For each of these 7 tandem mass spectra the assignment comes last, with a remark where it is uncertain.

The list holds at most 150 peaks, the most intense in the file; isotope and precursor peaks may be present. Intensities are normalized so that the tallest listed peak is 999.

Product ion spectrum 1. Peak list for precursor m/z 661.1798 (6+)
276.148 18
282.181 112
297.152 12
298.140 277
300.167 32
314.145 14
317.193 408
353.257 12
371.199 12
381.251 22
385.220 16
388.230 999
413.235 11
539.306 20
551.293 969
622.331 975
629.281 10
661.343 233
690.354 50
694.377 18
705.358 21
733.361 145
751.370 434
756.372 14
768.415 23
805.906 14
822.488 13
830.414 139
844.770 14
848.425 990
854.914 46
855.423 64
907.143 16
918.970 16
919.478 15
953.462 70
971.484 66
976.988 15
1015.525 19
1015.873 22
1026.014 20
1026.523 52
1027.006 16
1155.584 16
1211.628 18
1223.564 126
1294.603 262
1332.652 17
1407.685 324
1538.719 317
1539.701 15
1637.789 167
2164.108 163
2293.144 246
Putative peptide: VVDEADRSVHDALMVAKDVLEKPAIVAGGGAPEAYAAAR (good)
Precursor error: -0.4 ppm; Backbone bonds with an ion: 18 of 38; Precursor neutral mass: 3961.035 Da
Explained peaks:
* 276.148 = y5^2
* 282.181 = internal PAI
* 298.140 = internal APE
* 300.167 = y3-17
* 317.193 = y3
* 371.199 = y4-17
* 381.251 = internal PAIV
* 388.230 = y4
* 551.293 = y5
* 622.331 = y6
* 629.281 = b6
* 733.361 = y7-18
* 751.370 = y7
* 830.414 = y8-18
* 848.425 = y8
* 854.914 = b16^2
* 855.423 = b16^2 isotope
* 918.970 = b17^2
* 919.478 = b17^2 isotope
* 953.462 = b9-18
* 971.484 = b9
* 1026.014 = b19^2
* 1223.564 = b11
* 1294.603 = b12
* 1407.685 = b13
* 1538.719 = b14
* 1637.789 = b15
* 2164.108 = b20
* 2293.144 = b21

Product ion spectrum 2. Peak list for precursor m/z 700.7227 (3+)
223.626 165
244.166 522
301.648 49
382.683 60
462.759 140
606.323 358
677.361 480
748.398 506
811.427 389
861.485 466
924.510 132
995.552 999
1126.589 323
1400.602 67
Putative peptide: GASDAKAPLIAMLLAASQFPK (good)
Precursor error: +0.7 ppm; Backbone bonds with an ion: 9 of 20; Precursor neutral mass: 2099.146 Da
Explained peaks:
* 244.166 = y2
* 462.759 = b10^2
* 606.323 = y5
* 677.361 = y6
* 748.398 = y7
* 811.427 = b9
* 861.485 = y8
* 924.510 = b10
* 995.552 = b11
* 1126.589 = b12

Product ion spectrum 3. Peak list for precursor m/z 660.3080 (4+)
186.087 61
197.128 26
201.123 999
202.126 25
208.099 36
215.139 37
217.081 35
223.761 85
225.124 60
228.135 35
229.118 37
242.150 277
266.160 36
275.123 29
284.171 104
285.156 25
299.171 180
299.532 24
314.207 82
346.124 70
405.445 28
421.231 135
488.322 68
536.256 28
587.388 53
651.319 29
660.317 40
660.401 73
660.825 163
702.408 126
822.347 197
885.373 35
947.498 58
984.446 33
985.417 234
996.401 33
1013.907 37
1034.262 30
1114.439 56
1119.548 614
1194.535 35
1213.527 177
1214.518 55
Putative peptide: SLLQGLNAC[Carbamidomethyl]THMVVEYGDNDHHK (good)
Precursor error: -1.3 ppm; Backbone bonds with an ion: 8 of 22; Precursor neutral mass: 2637.203 Da
Explained peaks:
* 186.087 = internal QG
* 201.123 = b2
* 202.126 = b2 isotope
* 228.135 = internal LN
* 229.118 = internal VE
* 242.150 = internal LQ
* 266.160 = y2-18
* 275.123 = internal HH
* 284.171 = y2
* 285.156 = internal GLN
* 299.171 = internal LQG
* 314.207 = b3
* 421.231 = y3
* 536.256 = y4
* 822.347 = y7
* 985.417 = y8
* 1213.527 = y10

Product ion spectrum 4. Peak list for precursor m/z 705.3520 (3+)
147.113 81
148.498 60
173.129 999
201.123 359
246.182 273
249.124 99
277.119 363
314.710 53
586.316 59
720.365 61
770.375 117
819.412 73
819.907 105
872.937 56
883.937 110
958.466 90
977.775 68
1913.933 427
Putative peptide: SLFEVSSYDRSKEPQDVK (good)
Precursor error: +0.7 ppm; Backbone bonds with an ion: 6 of 17; Precursor neutral mass: 2113.034 Da
Explained peaks:
* 147.113 = y1
* 173.129 = a2
* 201.123 = b2
* 246.182 = y2
* 249.124 = internal FE-28
* 277.119 = internal FE
* 586.316 = y5
* 819.412 = y14^2
* 819.907 = y14^2 isotope
* 883.937 = y15^2
* 1913.933 = y16

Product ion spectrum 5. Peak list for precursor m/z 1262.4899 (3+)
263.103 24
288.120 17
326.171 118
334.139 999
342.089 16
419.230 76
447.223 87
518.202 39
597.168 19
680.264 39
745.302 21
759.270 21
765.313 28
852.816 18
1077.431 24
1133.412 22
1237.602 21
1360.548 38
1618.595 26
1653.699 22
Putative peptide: AFDLPLDGHAAESHDDDEESSMDMSGNMTGNNM[Oxidation]TQ (speculative); else AFDLPLDGHAAESHDDDEESSMDMSGNM[Oxidation]TGNNMTQ (speculative); else AFDLPLDGHAAESHDDDEESSMDM[Oxidation]SGNMTGNNMTQ (speculative); else AFDLPLDGHAAESHDDDEESSM[Oxidation]DMSGNMTGNNMTQ (speculative)
Too few site-determining ions to place the modification firmly.
Precursor neutral mass: 3784.448 Da
Explained peaks for the first candidate:
* 263.103 = internal FD
* 288.120 = internal AES
* 326.171 = internal DLP
* 334.139 = b3
* 419.230 = a4
* 447.223 = b4
* 680.264 = y6
* 1237.602 = b12

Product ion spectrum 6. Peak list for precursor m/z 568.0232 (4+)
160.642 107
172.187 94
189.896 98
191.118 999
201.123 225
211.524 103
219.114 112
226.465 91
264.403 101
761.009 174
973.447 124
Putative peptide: AFLDIYHTHEEYSVNM[Oxidation]RK (tentative)
Precursor neutral mass: 2268.064 Da
Explained peaks:
* 191.118 = a2
* 219.114 = b2

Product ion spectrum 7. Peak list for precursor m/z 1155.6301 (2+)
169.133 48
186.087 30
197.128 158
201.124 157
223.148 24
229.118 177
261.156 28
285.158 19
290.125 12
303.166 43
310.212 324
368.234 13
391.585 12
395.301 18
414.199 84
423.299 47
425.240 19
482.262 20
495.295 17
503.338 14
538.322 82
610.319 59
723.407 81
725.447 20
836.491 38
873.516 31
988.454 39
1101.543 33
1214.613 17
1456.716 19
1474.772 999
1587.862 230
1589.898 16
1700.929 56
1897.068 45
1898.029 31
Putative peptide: DLGQPVIIPGSMGTASWILLGGK (good)
Precursor error: +0.1 ppm; Backbone bonds with an ion: 7 of 22; Precursor neutral mass: 2309.246 Da
Explained peaks:
* 169.133 = internal PV-28
* 186.087 = internal GQ
* 197.128 = internal PV
* 201.124 = a2
* 229.118 = b2
* 261.156 = y3
* 310.212 = internal PVI
* 414.199 = b4
* 423.299 = internal PVII
* 610.319 = b6
* 723.407 = b7
* 836.491 = b8
* 873.516 = y8
* 1474.772 = y15
* 1587.862 = y16
* 1700.929 = y17
* 1897.068 = y19

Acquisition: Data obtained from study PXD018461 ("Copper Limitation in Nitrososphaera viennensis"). This one is from Nitrososphaera viennensis EN76. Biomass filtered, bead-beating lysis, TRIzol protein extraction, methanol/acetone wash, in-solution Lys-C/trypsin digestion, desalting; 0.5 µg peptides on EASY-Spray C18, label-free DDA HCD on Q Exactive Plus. The sample was digested using trypsin. The spectra were recorded on Q Exactive Plus. Note that fragments of known charge are reported as if singly charged.